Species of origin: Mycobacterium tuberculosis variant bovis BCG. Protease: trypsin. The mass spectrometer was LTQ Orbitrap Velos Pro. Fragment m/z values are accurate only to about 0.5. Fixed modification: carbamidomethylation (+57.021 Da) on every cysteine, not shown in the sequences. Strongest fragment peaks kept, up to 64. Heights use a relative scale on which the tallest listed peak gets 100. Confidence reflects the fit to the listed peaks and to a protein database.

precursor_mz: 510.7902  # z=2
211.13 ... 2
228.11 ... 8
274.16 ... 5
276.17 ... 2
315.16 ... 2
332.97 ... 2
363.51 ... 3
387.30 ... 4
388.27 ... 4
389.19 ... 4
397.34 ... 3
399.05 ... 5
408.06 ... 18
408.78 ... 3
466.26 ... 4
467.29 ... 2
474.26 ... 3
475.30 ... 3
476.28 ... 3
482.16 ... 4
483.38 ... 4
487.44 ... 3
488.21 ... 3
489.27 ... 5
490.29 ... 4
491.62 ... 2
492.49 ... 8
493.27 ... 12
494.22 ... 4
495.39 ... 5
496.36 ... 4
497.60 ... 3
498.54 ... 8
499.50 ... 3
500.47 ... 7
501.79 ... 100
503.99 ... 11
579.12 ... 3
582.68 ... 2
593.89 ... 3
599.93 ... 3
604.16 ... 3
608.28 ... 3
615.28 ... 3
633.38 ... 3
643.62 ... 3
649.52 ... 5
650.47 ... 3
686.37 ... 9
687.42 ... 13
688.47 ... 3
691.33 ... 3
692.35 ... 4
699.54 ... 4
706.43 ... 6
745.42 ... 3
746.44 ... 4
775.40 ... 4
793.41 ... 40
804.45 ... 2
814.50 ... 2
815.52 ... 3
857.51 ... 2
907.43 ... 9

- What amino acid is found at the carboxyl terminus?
  Lysine, symbol K.

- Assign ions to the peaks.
  y2+: 276.17
y3+: 389.19
y6+: 706.43
y7+: 793.41
y8+: 907.43
b2+: 228.11
b3+: 315.16
b7+: 745.42
y7-H2O+: 775.40
b2-NH3+: 211.13
b6-NH3+: 615.28
b8-NH3+: 857.51
prec-H2O++: 501.79

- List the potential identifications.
  INSGFILEK
Reliability: 99%
Competing matches: none

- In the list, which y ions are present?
  y2, y3, y6, y7 and y8.

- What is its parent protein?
  Glutamine synthetase (glnA1, P9WN39), residues 207 to 215.

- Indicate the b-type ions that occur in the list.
  b2, b3 and b7.

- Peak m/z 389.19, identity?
  m/z 389.19 is due to y3+, that is, the last 3 residues (LEK), charge 1+.